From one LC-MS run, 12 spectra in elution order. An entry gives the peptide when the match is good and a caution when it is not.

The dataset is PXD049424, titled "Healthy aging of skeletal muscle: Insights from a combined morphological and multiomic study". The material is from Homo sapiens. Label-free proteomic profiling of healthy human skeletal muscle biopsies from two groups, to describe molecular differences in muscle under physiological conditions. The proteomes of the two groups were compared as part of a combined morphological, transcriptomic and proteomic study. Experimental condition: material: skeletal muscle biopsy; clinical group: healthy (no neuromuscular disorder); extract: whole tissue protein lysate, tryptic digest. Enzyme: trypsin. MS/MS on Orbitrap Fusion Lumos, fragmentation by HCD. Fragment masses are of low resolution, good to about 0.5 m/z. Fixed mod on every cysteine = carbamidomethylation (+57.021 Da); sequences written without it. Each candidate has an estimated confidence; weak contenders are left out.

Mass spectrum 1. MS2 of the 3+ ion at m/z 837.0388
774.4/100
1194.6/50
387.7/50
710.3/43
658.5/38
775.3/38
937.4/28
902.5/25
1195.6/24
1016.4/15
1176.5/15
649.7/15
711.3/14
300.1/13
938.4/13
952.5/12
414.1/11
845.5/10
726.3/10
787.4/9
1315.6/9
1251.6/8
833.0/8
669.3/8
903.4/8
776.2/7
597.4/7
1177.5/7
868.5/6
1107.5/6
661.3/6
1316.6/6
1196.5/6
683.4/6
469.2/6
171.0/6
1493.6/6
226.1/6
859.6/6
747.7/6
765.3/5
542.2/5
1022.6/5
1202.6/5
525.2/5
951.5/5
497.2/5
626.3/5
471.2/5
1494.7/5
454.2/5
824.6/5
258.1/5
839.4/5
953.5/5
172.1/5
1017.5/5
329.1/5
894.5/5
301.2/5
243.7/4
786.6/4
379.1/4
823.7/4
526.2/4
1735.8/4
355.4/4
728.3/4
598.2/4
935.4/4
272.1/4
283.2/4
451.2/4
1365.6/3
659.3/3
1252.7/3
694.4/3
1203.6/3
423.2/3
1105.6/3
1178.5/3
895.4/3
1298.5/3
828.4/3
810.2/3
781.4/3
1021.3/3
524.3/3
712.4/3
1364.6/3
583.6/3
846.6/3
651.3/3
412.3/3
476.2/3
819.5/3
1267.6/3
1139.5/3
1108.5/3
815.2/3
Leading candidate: unidentified

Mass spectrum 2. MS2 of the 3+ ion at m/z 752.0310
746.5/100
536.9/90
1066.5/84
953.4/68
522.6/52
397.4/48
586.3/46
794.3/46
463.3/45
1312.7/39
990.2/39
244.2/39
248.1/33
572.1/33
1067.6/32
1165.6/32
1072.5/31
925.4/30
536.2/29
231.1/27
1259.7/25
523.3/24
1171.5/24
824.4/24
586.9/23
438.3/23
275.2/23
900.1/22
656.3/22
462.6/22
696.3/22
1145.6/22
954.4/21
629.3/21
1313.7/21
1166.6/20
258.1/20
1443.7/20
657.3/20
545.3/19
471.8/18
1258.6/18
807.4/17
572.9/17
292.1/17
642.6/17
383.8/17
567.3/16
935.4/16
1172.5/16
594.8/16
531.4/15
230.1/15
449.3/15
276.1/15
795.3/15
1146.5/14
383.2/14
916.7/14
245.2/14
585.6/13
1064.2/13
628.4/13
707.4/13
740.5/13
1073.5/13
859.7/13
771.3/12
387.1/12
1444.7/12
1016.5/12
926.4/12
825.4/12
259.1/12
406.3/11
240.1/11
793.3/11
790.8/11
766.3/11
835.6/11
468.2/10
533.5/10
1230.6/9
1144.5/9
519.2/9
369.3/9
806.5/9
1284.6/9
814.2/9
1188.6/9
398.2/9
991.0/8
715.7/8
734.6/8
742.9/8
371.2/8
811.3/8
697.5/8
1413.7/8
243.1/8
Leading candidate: QFFNHHMFVLEQEEYKK (confidence 99%)
Modified residues: none
Calculated mass: 2253.0677 Da
Cleavages seen: 14 of 16
Order taken from the database: Q1-F2
Fragment ions: 1066.5 (y8); 953.4 (y7); 794.3 (b6-NH3); 1312.7 (y10); 990.2 (y15^2); 248.1 (a2); 1067.6 (y8 M+1); 1165.6 (y9); 925.4 (b7-NH3); 824.4 (y6); 438.3 (y3); 275.2 (y2); 900.1 (b14-H2O^2); 656.3 (b5-H2O); 696.3 (y5); 954.4 (y7 M+1); 1313.7 (y10 M+1); 1166.6 (y9 M+1); 1443.7 (y11); 545.3 (b8^2); 807.4 (y6-NH3); 567.3 (y4); 935.4 (y7-H2O); 594.8 (b9^2); 795.3 (b6-NH3 M+1); 916.7 (y14^2); 859.7 (y13^2); 1444.7 (y11 M+1); 926.4 (b7-NH3 M+1); 825.4 (y6 M+1); 406.3 (b6^2 or b3-NH3); 790.8 (y12^2); 519.2 (b4-H2O); 1188.6 (b9); 811.3 (b6); 697.5 (y5 M+1)

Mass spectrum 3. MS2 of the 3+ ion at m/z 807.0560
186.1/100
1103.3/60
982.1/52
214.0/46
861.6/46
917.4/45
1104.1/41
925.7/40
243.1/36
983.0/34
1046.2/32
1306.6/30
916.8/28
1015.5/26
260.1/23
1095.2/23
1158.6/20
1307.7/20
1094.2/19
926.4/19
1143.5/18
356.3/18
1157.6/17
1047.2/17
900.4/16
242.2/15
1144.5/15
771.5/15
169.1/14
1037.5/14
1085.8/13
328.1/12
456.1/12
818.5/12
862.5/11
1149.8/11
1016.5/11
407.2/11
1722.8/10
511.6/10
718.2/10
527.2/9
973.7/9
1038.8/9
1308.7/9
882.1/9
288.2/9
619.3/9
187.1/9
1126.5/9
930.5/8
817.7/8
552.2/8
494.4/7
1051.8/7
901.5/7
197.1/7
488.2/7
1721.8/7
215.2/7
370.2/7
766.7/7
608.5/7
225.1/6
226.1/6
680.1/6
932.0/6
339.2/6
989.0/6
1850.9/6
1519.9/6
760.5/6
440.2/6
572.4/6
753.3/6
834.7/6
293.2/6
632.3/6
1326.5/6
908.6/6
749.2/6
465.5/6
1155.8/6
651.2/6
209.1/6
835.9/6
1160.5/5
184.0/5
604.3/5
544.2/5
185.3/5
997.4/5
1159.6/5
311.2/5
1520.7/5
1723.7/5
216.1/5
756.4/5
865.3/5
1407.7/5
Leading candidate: NVNQIQSDNVYKDEYNSFLK picked at isotope +1 (confidence 80%)
Fragment ions: 186.1 (a2); 1103.3 (y18^2); 982.1 (y16^2); 214.0 (b2); 861.6 (y14^2); 925.7 (y15^2); 243.1 (y2-NH3); 1046.2 (y17^2); 1306.6 (y10); 1015.5 (y8); 260.1 (y2); 1307.7 (y10 M+1); 1094.2 (y18-H2O^2); 1143.5 (y9); 900.4 (y7); 242.2 (y2-H2O); 1144.5 (y9 M+1); 771.5 (y6); 1037.5 (y17-NH3^2 or y17-H2O^2); 328.1 (b3); 456.1 (b4); 1016.5 (y8 M+1); 407.2 (y3); 1126.5 (y9-NH3); 552.2 (b5-NH3); 494.4 (y4); 901.5 (y7 M+1); 197.1 (b2-NH3); 1721.8 (y14); 608.5 (y5); 1519.9 (y12); 572.4 (y9^2); 753.3 (y6-H2O); 311.2 (b3-NH3); 1520.7 (y12 M+1); 756.4 (a7)

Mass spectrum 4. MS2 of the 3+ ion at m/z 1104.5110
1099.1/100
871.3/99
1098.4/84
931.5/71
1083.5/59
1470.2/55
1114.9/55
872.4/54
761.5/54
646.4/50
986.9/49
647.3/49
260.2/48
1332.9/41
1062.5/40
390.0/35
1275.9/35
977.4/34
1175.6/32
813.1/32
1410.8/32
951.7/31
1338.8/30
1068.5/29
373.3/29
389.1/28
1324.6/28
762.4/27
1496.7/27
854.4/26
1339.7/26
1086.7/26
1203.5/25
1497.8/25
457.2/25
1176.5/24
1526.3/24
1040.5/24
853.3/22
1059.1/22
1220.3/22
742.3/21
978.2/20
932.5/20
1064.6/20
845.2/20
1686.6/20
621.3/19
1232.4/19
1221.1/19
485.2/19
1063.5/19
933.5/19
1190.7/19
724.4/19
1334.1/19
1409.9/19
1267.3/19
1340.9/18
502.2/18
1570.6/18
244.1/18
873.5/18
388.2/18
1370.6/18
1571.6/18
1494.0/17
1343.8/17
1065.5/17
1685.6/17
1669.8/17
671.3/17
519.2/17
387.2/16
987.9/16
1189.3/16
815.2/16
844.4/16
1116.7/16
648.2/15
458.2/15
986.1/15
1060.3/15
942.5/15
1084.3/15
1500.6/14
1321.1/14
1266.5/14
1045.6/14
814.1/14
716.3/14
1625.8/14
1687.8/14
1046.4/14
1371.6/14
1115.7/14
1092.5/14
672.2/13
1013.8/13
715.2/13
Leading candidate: QREEQAEP[+15.9949]DGTEDADKSAYLMGLN[+0.9840]SADLLK (confidence 99%)
Modified residues: oxidation on P8 and deamidation on N24
Calculated mass: 3310.5147 Da
Cleavages seen: 14 of 29
Protein's organism: Homo sapiens
Order taken from the database: Q1-Q5, P8-D15, G22-L23, S25-D27, L29-K30
Fragment ions: 871.3 (b7); 931.5 (y9); 1470.2 (b27^2); 872.4 (b7 M+1); 761.5 (y7); 646.4 (y6); 260.2 (y2); 1062.5 (y10); 1275.9 (b23^2); 1175.6 (y11); 813.1 (y15^2); 951.7 (b17^2); 1338.8 (y12); 373.3 (y3); 1324.6 (b24-H2O^2); 762.4 (y7 M+1); 1496.7 (y14); 854.4 (b7-NH3); 1339.7 (y12 M+1); 1497.8 (y14 M+1); 1176.5 (y11 M+1); 742.3 (b6); 932.5 (y9 M+1); 1063.5 (y10 M+1); 671.3 (b5); 844.4 (b15^2); 1116.7 (b20-H2O^2); 1321.1 (y25^2)

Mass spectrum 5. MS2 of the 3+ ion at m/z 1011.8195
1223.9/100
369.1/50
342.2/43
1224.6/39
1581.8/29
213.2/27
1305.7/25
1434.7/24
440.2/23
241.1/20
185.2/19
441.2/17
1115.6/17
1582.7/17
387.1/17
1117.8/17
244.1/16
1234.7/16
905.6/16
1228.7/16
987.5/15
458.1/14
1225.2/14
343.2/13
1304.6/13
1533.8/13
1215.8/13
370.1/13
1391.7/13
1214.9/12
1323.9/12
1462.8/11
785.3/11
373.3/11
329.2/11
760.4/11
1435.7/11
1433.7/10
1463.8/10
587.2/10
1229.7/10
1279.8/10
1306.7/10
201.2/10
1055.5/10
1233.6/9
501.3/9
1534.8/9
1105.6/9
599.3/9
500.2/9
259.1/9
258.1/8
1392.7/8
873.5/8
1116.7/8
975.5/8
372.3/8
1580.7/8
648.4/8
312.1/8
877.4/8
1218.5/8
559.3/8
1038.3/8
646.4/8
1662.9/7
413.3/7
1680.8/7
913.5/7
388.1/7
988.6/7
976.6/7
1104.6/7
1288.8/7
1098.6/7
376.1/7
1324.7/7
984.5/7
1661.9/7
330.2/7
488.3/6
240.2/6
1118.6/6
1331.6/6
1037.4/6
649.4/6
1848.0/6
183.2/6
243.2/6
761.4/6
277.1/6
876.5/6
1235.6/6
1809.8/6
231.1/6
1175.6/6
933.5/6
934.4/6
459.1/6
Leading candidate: EEQAEPDGTEVADKAAYLQNLNSADLLK picked at isotope +1 (confidence 30%) / EEQAEPDGTEVADKAAYLQ[+0.9840]NLNSADLLK (confidence 10%)
Fragment ions for the first candidate: 1223.9 (y23^2); 369.1 (b3-H2O); 1434.7 (b27-H2O^2); 440.2 (b4-H2O); 241.1 (b2-H2O); 1115.6 (y10); 387.1 (b3); 1117.8 (y21^2); 1228.7 (y11); 987.5 (y9); 458.1 (b4); 1533.8 (y14); 1391.7 (y12); 1323.9 (y25^2); 1462.8 (y13); 373.3 (y3); 760.4 (y7); 1463.8 (y13 M+1); 587.2 (b5); 1229.7 (y11 M+1); 1534.8 (y14 M+1); 259.1 (b2); 1392.7 (y12 M+1); 873.5 (y8); 1116.7 (y10 M+1); 646.4 (y6); 1662.9 (y15 M+1); 988.6 (y9 M+1); 1098.6 (y10-NH3); 1661.9 (y15); 488.3 (y4); 1848.0 (y17); 243.2 (y2-NH3); 761.4 (y7 M+1); 231.1 (a2); 459.1 (b4 M+1)

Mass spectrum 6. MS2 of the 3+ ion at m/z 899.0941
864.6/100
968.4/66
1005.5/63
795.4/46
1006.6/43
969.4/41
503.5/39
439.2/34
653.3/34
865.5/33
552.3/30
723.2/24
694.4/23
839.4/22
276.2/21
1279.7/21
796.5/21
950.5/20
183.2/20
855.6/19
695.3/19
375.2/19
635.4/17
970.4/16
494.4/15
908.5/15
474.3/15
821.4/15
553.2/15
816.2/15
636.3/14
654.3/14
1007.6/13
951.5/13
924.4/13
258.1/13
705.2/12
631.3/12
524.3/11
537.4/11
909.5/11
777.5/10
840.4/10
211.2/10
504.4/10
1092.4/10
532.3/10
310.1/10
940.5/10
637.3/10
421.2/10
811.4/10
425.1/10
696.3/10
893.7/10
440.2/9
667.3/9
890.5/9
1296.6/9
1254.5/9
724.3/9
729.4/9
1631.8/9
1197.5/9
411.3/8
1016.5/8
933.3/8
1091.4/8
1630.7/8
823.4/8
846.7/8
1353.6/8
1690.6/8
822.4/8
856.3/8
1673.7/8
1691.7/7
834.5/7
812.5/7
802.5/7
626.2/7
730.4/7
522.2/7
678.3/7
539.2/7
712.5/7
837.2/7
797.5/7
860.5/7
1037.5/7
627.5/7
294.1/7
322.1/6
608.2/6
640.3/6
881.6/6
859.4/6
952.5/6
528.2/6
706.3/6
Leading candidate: DSVHLTWEPPDDD[-18.0106]GGSPLTGYVVEK (confidence 25%) / DSVHLTWEPPDD[-18.0106]DGGSPLTGYVVEK (confidence 25%) / DSVHLTWEPPD[-18.0106]DDGGSPLTGYVVEK (confidence 25%) / DSVHLTWEPPDDDGGS[-18.0106]PLTGYVVEK (confidence 5%)
Protein's organism: Homo sapiens
Fragment ions for the first candidate: 864.6 (y17^2); 968.4 (b8); 1005.5 (y9); 795.4 (y7); 1006.6 (y9 M+1); 969.4 (b8 M+1); 503.5 (y9^2); 439.2 (b4); 653.3 (b6); 552.3 (b5); 694.4 (y6); 839.4 (b7); 276.2 (y2); 796.5 (y7 M+1); 855.6 (y17-H2O^2); 375.2 (y3); 635.4 (b6-H2O); 908.5 (y8); 474.3 (y4); 821.4 (b7-H2O); 553.2 (b5 M+1); 816.2 (y16^2); 654.3 (b6 M+1); 258.1 (y2-H2O); 524.3 (a5 or b9-H2O^2); 909.5 (y8 M+1); 777.5 (y7-H2O); 840.4 (b7 M+1); 637.3 (y5); 421.2 (b4-H2O); 811.4 (a7); 440.2 (b4 M+1); 890.5 (y8-H2O); 1631.8 (y16 M+1); 1197.5 (y22^2); 1630.7 (y16); 1690.6 (b16); 822.4 (b7-H2O M+1); 1691.7 (b16 M+1); 802.5 (b15^2); 1037.5 (a9)

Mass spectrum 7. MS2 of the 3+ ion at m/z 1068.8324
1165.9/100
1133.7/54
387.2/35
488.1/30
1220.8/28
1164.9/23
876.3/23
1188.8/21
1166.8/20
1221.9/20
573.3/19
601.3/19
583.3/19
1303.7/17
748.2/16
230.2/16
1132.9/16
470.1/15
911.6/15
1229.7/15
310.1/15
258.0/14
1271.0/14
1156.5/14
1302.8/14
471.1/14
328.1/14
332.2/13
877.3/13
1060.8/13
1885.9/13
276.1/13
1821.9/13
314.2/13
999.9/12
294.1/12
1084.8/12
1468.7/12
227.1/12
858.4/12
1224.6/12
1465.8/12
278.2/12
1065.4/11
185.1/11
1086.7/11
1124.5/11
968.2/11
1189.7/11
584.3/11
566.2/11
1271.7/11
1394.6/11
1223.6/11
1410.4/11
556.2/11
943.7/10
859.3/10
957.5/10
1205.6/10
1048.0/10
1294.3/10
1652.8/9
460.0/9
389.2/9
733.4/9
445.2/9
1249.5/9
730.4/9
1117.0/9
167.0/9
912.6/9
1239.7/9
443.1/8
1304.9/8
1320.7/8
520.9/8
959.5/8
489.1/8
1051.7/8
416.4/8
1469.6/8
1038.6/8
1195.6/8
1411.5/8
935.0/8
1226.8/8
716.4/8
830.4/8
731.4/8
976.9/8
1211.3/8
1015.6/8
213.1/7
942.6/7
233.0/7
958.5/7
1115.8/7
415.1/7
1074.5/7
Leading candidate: CPETLFQPSFIGM[+15.9949]ESAGIHETTYNSIMK (confidence 70%)
Fragment ions: 1165.9 (b21-H2O^2); 387.2 (b3); 488.1 (b4); 1164.9 (y21^2); 876.3 (b7); 601.3 (b5); 583.3 (b5-H2O); 748.2 (b6); 470.1 (b4-H2O); 258.0 (b2); 1302.8 (y23^2); 877.3 (b7 M+1); 858.4 (b7-H2O); 278.2 (y2); 1124.5 (b20^2); 1223.6 (y10); 957.5 (y8); 730.4 (b6-H2O); 1117.0 (y20^2); 1320.7 (b11); 489.1 (b4 M+1); 935.0 (b17^2); 1015.6 (y27^3); 958.5 (y8 M+1)

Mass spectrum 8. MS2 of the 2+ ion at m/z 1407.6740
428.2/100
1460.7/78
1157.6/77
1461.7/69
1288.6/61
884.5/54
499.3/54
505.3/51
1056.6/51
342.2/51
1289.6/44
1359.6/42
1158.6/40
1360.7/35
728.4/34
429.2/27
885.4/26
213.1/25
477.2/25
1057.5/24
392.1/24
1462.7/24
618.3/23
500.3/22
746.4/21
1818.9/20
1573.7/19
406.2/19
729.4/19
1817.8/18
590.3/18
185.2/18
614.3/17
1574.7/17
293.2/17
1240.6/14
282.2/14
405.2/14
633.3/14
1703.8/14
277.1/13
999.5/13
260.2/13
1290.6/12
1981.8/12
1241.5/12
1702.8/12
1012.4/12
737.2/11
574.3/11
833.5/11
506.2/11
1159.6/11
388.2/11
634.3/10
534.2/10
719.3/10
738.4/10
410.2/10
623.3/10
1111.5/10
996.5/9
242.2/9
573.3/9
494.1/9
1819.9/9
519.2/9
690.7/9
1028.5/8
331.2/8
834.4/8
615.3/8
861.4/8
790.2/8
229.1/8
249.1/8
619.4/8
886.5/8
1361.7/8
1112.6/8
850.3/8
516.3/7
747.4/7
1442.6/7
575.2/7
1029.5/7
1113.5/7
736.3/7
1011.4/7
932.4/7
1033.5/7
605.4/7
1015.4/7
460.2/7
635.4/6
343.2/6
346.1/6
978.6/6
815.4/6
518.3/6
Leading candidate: IVEYLQSYDEITAMTGDGVNDAPALK picked at isotope +1 (confidence 40%)
Fragment ions: 428.2 (y4); 1460.7 (y15); 1157.6 (y12); 1461.7 (y15 M+1); 1288.6 (y13); 884.5 (y9); 499.3 (y5); 505.3 (b4); 1056.6 (y11); 342.2 (b3); 1289.6 (y13 M+1); 1359.6 (y14); 1158.6 (y12 M+1); 1360.7 (y14 M+1); 728.4 (y7); 429.2 (y4 M+1); 885.4 (y9 M+1); 213.1 (b2); 477.2 (a4); 1057.5 (y11 M+1); 618.3 (b5); 500.3 (y5 M+1); 746.4 (b6); 1818.9 (y18 M+1); 1573.7 (y16); 1817.8 (y18); 590.3 (a5); 185.2 (a2); 614.3 (y6); 1574.7 (y16 M+1); 1240.6 (b10); 1703.8 (y17 M+1); 999.5 (y10); 260.2 (y2); 1241.5 (b10 M+1); 1702.8 (y17); 833.5 (b7); 506.2 (b4 M+1); 410.2 (y4-H2O); 1111.5 (b9); 996.5 (b8); 242.2 (y2-H2O); 331.2 (y3); 615.3 (y6 M+1); 619.4 (b5 M+1); 1112.6 (b9 M+1); 747.4 (b6 M+1); 1442.6 (y15-H2O); 978.6 (b8-H2O); 815.4 (b7-H2O)

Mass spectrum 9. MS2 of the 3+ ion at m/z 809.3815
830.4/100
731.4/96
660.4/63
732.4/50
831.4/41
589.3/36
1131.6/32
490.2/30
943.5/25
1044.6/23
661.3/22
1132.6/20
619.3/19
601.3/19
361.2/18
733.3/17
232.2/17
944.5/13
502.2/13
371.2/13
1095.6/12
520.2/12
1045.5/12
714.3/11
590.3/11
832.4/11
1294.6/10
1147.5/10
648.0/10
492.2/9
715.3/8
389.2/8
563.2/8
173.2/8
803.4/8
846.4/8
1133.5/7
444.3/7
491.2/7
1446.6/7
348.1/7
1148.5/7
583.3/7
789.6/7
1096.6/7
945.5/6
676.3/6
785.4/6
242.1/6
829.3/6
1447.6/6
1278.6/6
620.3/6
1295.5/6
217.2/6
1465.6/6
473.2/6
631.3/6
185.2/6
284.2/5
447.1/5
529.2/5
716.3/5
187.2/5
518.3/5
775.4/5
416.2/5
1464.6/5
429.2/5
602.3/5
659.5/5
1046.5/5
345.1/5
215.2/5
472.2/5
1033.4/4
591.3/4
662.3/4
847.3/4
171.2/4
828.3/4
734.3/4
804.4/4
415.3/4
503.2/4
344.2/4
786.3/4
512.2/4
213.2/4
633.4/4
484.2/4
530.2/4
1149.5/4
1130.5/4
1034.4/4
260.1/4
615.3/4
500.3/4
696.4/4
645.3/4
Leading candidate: TASEMVLADDN[+0.9840]FSTIVAAVEEGR (confidence 65%) / TASEMVLADDNFSTIVAAVEEGR picked at isotope +1 (confidence 20%)
Fragment ions for the first candidate: 830.4 (y8); 731.4 (y7); 660.4 (y6); 831.4 (y8 M+1); 589.3 (y5); 1131.6 (y11); 490.2 (y4); 943.5 (y9); 1044.6 (y10); 661.3 (y6 M+1); 1132.6 (y11 M+1); 619.3 (b6); 601.3 (b6-H2O); 361.2 (y3); 232.2 (y2); 944.5 (y9 M+1); 502.2 (b5-H2O); 371.2 (b4-H2O); 520.2 (b5); 1045.5 (y10 M+1); 714.3 (b7-H2O or y7-NH3); 590.3 (y5 M+1); 492.2 (a5); 389.2 (b4); 173.2 (b2); 491.2 (y4 M+1); 785.4 (b8-H2O); 242.1 (b3-H2O); 1278.6 (y12); 620.3 (b6 M+1); 1465.6 (b14-H2O); 473.2 (y4-NH3); 602.3 (b6-H2O M+1); 215.2 (y2-NH3); 1033.4 (b10); 503.2 (b5-H2O M+1); 344.2 (y3-NH3); 786.3 (b8-H2O M+1); 1130.5 (b11-H2O); 260.1 (b3)

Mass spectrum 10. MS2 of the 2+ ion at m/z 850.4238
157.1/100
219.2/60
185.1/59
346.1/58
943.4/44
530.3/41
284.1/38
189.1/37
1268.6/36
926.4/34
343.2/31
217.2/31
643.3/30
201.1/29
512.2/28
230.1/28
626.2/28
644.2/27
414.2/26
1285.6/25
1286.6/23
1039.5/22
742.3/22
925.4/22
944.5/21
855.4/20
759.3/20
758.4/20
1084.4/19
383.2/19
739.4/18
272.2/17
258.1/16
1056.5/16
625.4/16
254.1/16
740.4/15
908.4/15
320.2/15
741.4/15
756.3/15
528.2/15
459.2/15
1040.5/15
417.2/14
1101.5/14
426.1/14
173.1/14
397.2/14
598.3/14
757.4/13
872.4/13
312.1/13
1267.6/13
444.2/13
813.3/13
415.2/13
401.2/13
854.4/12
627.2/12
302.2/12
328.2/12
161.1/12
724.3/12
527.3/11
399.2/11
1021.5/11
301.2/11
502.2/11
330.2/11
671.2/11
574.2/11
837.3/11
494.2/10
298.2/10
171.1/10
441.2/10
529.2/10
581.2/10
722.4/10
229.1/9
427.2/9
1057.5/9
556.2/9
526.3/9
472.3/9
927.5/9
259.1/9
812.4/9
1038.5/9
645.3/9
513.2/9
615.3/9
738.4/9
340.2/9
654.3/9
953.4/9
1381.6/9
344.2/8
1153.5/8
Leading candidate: AISEELDNALNDIT[-18.0106]SL (confidence 35%) / AISEELDNALND[-18.0106]ITSL (confidence 25%)
Fragment ions for the first candidate: 157.1 (a2); 219.2 (y2); 185.1 (b2); 943.4 (b9); 530.3 (y5 or b5); 284.1 (y3-H2O); 1268.6 (b12-NH3); 926.4 (b9-NH3); 643.3 (b6); 201.1 (y2-H2O); 512.2 (b5-H2O); 1285.6 (b12); 1286.6 (b12 M+1); 1039.5 (b10-NH3 or y10-H2O); 925.4 (b9-H2O); 944.5 (b9 M+1); 855.4 (b8-NH3); 758.4 (b7); 383.2 (b4-H2O); 739.4 (y7-H2O); 272.2 (b3); 1056.5 (b10); 625.4 (b6-H2O); 254.1 (b3-H2O); 872.4 (b8); 1267.6 (b12-H2O); 415.2 (y4); 401.2 (b4); 854.4 (b8-H2O); 302.2 (y3); 502.2 (a5); 1057.5 (y10); 927.5 (b9-NH3 M+1); 1038.5 (b10-H2O); 513.2 (b5-H2O M+1); 615.3 (a6); 1381.6 (b13-NH3)

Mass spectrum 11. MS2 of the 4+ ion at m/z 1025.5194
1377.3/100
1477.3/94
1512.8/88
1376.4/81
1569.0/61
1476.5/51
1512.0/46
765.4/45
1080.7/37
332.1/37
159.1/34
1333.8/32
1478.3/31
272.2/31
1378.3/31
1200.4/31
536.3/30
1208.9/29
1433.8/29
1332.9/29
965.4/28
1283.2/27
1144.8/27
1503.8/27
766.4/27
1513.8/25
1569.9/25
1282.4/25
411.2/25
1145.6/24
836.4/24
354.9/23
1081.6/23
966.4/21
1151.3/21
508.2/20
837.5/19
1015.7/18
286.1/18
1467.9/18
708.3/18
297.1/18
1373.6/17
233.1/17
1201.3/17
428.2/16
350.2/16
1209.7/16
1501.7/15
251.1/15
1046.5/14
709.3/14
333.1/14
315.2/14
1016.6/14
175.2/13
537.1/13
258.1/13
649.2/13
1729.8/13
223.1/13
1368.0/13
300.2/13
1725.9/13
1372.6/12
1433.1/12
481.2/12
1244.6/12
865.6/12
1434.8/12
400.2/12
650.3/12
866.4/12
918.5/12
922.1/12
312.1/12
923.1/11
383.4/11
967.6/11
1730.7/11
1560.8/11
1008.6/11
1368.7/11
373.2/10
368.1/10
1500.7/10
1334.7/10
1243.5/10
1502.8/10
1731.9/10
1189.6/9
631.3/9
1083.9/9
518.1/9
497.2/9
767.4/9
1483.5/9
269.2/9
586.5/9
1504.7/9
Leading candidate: YSVWIGGSILASLSTFQQMWITKQEYDEAGPSIVHR picked at isotope +1 (confidence 45%) / YSVWIGGSILASLSTFQQ[+0.9840]MWITKQEYDEAGPSIVHR (confidence 10%) / YSVWIGGSILASLSTFQQMWITKQ[+0.9840]EYDEAGPSIVHR (confidence 10%) / YSVWIGGSILASLSTFQ[+0.9840]QMWITKQEYDEAGPSIVHR (confidence 10%)
Fragment ions for the first candidate: 1376.4 (y23^2); 1476.5 (y25^2); 1512.0 (y26^2); 765.4 (y7); 1080.7 (y10 or y18^2); 332.1 (b3-H2O); 159.1 (W immonium); 536.3 (b4); 1208.9 (y20^2); 1332.9 (y22^2); 965.4 (y9); 766.4 (y7 M+1); 1282.4 (y21^2); 411.2 (y3); 836.4 (y8); 354.9 (y6^2); 966.4 (y9 M+1); 508.2 (a4); 708.3 (y6); 233.1 (b2-H2O); 350.2 (b3); 251.1 (b2); 175.2 (y1); 537.1 (b4 M+1); 649.2 (b5); 1729.8 (y15); 223.1 (a2); 1372.6 (y12); 1433.1 (y24^2); 865.6 (y15^2); 922.1 (y16^2); 312.1 (y2); 383.4 (y7^2); 1730.7 (y15 M+1); 1500.7 (y13); 1243.5 (y11); 631.3 (b5-H2O)

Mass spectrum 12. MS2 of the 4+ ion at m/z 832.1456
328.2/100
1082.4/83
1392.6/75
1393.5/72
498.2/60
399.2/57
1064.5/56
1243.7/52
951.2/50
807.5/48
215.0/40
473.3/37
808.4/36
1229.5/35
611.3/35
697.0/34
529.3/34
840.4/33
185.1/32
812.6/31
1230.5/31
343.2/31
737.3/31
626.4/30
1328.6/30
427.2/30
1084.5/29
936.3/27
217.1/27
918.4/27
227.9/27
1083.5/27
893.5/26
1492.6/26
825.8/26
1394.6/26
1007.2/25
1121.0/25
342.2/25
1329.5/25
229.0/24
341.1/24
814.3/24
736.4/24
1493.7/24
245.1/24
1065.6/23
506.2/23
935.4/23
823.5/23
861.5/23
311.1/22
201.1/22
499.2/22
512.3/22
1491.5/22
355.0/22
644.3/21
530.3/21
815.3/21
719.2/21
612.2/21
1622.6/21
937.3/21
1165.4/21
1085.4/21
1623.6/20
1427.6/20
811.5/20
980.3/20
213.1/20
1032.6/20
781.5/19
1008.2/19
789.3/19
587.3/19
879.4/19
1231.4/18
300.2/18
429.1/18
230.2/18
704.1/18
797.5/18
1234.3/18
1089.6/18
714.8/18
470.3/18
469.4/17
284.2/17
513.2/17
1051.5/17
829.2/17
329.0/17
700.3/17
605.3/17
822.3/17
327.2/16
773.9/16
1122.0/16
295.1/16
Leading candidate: VDIVAINDPFIDLNYMVYM[+15.9949]FQYDSTHGK picked at isotope +1 (confidence 85%)
Modified residues: oxidation on M19
Calculated mass: 3323.5519 Da
Cleavages seen: 20 of 27
Protein's organism: Homo sapiens
Order taken from the database: V1-D2, N7-D8, P9-F10, L13-N14, S24-T25, H26-K28
Fragment ions: 328.2 (b3); 1082.4 (y9); 1392.6 (y11); 1393.5 (y11 M+1); 498.2 (b5); 399.2 (a4); 1064.5 (y17^2); 807.5 (y7); 215.0 (b2); 1229.5 (y10); 611.3 (b6); 697.0 (y11^2); 529.3 (y5); 840.4 (b8); 1230.5 (y10 M+1); 427.2 (b4); 1084.5 (b10); 918.4 (y8-NH3); 1083.5 (y9 M+1); 893.5 (y14^2); 1492.6 (b25^2); 1007.2 (y16^2); 1121.0 (y18^2); 341.1 (y3); 935.4 (y8); 499.2 (b5 M+1); 1491.5 (y12); 644.3 (y6); 1622.6 (y13); 1085.4 (b10 M+1); 1623.6 (y13 M+1); 300.2 (a3); 470.3 (a5)